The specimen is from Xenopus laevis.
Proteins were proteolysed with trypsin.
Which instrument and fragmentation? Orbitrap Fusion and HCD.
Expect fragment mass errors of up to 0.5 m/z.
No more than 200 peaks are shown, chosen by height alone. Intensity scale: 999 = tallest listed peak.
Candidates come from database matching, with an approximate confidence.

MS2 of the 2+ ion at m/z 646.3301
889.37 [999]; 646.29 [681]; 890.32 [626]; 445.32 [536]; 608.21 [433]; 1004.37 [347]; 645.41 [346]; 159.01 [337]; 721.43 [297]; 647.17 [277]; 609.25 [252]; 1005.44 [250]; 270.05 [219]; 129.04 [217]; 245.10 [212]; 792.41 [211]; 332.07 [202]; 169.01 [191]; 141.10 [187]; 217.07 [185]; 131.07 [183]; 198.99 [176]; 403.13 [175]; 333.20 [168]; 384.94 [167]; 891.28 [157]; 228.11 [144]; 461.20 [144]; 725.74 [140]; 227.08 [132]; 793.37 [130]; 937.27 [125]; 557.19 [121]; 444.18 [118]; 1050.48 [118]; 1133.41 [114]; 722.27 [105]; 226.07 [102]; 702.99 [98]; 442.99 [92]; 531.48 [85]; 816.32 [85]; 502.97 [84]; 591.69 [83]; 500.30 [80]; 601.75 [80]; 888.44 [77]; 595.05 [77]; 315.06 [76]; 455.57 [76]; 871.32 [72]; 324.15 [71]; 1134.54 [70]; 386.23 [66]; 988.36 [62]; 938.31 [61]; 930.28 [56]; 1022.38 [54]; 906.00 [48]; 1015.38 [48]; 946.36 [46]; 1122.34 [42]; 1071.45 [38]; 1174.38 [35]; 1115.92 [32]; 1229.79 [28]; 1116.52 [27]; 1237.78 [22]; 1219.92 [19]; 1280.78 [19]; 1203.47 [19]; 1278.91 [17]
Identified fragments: y1-H2O = 129.04, a2 = 131.07, b2-H2O = 141.10, b2 = 159.01, y2-H2O = 228.11, b3-H2O = 270.05, y3-H2O = 315.06, y3 = 333.20, b4 = 403.13, y4-NH3 = 444.18, y8^2+ = 445.32, y4 = 461.20, y9^2+ = 502.97, y11-H2O^2+ = 601.75, y5 = 608.21, y6 = 721.43, y6 iso1 = 722.27, y7 = 792.41, y7 iso1 = 793.37, y8-H2O = 871.32, y8 = 889.37, y8 iso1 = 890.32, y9 = 1004.37, y9 iso1 = 1005.44, y10-NH3 = 1116.52, y10 = 1133.41, y10 iso1 = 1134.54, y11-NH3 = 1203.47
Proposed peptide: ASEDPAIFQSVK
Reliability: near certain
Elemental formula: C57H90N14O20 | Calculated mass: 1290.6456 Da | Mass error: +0.1 ppm | Matched intensity: 56% | Neutral mass: 1290.646 Da